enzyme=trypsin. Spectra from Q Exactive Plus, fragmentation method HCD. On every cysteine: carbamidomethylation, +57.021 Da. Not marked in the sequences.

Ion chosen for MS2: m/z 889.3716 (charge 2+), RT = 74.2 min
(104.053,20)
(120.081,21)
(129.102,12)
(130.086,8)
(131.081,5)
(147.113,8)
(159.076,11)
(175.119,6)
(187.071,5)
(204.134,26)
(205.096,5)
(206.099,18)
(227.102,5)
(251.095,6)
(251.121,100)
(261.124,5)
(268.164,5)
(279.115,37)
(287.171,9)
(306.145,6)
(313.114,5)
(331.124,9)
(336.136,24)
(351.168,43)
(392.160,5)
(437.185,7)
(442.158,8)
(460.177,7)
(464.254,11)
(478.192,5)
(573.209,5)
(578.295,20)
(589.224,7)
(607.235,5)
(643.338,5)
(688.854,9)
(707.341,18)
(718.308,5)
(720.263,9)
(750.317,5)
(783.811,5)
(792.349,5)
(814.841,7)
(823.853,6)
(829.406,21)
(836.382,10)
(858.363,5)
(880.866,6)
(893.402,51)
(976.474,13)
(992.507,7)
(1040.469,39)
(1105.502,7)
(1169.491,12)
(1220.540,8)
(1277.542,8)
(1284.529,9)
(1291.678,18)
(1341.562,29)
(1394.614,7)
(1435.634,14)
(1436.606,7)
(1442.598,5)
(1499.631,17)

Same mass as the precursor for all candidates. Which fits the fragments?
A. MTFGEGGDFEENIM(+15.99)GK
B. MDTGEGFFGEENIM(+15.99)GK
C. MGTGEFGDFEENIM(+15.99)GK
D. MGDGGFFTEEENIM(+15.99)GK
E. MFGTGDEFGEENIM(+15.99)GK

MFGTGDEFGEENIM(+15.99)GK (E). Tally of matched b and y ions: 10 for A, 10 for B, 8 for C, 8 for D and 18 for E.

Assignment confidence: almost certain
Peak identities:
147.113  y1
204.134  y2
351.168  y3
464.254  y4
578.295  y5
707.341  y6
836.382  y7
893.402  y8
1040.469  y9
1284.529  y11
1341.562  y12
1442.598  y13
1499.631  y14
750.317  y14(2+)
823.853  y15(2+)
279.115  b2
336.136  b3
437.185  b4
129.102  y1-18
130.086  y1-17
287.171  y3-64
643.338  y6-64
829.406  y8-64
976.474  y9-64
1220.540  y11-64
1435.634  y14-64
814.841  y15-18(2+)
720.263  b7-18
251.121  a2
880.866  precursor-17(2+)
131.081  internal GT-28
159.076  internal GT
187.071  internal GE
205.096  internal FG
261.124  internal IM(+15.99)
306.145  internal FGT
331.124  internal GTGD
104.053  immonium M
120.081  immonium F